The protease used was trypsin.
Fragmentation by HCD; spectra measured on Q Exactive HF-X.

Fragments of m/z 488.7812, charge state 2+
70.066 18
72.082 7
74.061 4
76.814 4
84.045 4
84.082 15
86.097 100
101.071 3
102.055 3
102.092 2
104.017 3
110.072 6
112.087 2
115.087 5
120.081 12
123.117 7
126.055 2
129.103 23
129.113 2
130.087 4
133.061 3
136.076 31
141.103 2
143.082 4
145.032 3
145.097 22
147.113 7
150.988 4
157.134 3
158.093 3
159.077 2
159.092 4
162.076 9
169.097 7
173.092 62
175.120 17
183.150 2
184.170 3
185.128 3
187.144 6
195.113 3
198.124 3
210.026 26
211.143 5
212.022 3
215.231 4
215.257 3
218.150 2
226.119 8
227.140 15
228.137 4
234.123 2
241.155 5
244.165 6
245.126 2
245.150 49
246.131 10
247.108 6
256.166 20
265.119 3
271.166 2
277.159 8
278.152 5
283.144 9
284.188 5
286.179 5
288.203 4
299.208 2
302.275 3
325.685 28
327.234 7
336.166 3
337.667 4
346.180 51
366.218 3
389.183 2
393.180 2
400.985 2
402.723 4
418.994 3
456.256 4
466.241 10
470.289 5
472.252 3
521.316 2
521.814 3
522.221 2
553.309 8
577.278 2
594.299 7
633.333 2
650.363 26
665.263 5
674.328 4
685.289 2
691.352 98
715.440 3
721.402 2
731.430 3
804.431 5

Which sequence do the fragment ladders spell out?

At charge 2+, a precursor m/z of 488.7812 gives a neutral mass of 975.548 Da.

The y ions, taken from the C-terminus, build up from water plus a proton (19.018):
y1 175.120: +156.102 = R
y? 456.256: +281.136 = an unread stretch
y? 553.309: +97.053 = P
y? 650.363: +97.054 = P
y? 721.402: +71.039 = A
Delta (MH+ - last y): 255.15 = a mass that would fit R + V

For the b series, read from the N-terminus and start from a proton (1.007):
b2 143.082: +142.075 = perhaps A + A
b3 256.166: +113.084 = L/I

Together the steps give [142.075 Da]LAPP[281.136 Da]R, with each open stretch written as its mass. I and L are not distinguished.

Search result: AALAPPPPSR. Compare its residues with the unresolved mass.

The gap of 142.075 is AA, calculated 142.074.
The gap of 281.136 is PPS, calculated 281.138.
Whole peptide: calculated 975.550 Da, measured 975.548.

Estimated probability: 99%
Assignments:
m/z 175.12: y1
m/z 456.26: y4
m/z 553.31: y5
m/z 277.16: y5^2+
m/z 650.36: y6
m/z 325.69: y6^2+
m/z 721.40: y7
m/z 143.08: b2
m/z 256.17: b3
m/z 158.09: y1-NH3
m/z 245.13: y2-NH3
m/z 633.33: y6-NH3
m/z 115.09: a2
m/z 70.07: imm P
m/z 86.10: imm L/I
m/z 112.09: imm R-NH3
m/z 129.11: imm R
Probable second peptide in the scan: TAIPQYQR, 2+, precursor 488.76. Ions: b2 173.09, b3 286.18, y3 466.24, y4 594.30, y5 691.35